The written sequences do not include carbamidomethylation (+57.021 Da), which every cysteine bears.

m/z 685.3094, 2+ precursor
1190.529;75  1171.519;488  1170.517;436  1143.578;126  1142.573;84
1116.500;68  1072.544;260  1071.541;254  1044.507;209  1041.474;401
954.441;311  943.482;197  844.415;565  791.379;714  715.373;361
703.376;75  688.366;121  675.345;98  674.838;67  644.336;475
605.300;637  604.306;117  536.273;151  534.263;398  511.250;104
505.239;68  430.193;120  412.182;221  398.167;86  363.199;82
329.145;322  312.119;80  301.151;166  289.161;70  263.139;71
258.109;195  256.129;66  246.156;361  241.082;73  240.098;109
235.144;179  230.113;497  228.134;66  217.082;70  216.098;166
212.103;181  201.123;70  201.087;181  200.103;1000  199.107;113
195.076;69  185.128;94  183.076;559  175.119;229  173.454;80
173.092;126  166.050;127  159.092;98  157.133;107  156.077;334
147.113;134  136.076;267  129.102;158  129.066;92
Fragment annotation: y1 +R at 175.119; y3 +ST at 363.199; y5 +GN at 534.263; y6 +A at 605.300; y7 +W at 791.379; y8 +Y at 954.441; y9 +S at 1041.474; y10 +E at 1170.517; b2 +AQ at 200.103; b3 +E at 329.145; b2-17 at 183.076; b3-17 at 312.119; b4-18 at 398.167; a3 at 301.151; internal AG at 129.066; internal ES at 217.082; internal QE-28 at 230.113; internal QE-18 at 240.098; internal QE at 258.109; Imm-Y at 136.076; Imm-W at 159.092; y10 M+1 at 1171.519
First choice: AQESYWAGNSTR
Posterior probability: 99%
Other possibilities: none close
PTMs: none
Formula: C58H84N18O21
Monoisotopic mass: 1368.6058 Da
Precursor error: -1.2 ppm
Explained intensity: 52%
Cleavages seen: 8 of 11
Taxon: Escherichia coli
Residues the ladder does not order: A1-Q2, G8-N9, S10-T11

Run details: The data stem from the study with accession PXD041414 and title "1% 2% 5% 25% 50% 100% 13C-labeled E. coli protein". Sampled organism(s): Escherichia coli. Sample conditions: material: cells; medium: M9 minimal medium with glucose; extract: TCA-acetone protein extract, FASP tryptic digest; treatment: 13C-glucose labelling; dose: 5% 13C atom abundance. The digestion used trypsin. MS instrument: Orbitrap Fusion | fragmentation: HCD.